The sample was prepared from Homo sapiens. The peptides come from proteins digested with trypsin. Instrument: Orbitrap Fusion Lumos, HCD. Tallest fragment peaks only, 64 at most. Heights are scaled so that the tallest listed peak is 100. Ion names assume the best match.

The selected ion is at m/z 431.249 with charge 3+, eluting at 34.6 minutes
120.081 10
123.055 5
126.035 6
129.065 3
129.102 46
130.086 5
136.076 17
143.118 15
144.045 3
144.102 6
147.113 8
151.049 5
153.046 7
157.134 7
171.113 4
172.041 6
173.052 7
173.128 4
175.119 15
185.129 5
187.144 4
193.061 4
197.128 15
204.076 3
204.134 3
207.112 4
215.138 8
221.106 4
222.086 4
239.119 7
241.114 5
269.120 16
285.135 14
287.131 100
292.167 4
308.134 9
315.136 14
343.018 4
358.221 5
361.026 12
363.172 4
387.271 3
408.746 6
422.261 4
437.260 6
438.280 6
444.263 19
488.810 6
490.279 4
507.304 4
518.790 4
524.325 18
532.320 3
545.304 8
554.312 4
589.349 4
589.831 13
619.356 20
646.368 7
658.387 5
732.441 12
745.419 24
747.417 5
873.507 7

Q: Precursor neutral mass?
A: That works out to 1290.725 Da: (m/z − 1.00728) × 3.

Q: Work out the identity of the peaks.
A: {"287.131": "y2-NH3", "745.419": "y6", "136.076": "imm Y", "175.119": "y1", "589.831": "y10++", "545.304": "y4", "646.368": "parent++", "873.507": "y7", "157.134": "a2", "437.260": "y7++", "658.387": "y5", "185.129": "b2", "554.312": "y9++", "518.790": "y8++"}

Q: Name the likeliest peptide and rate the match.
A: IAAYKSILQER
Confidence: near certain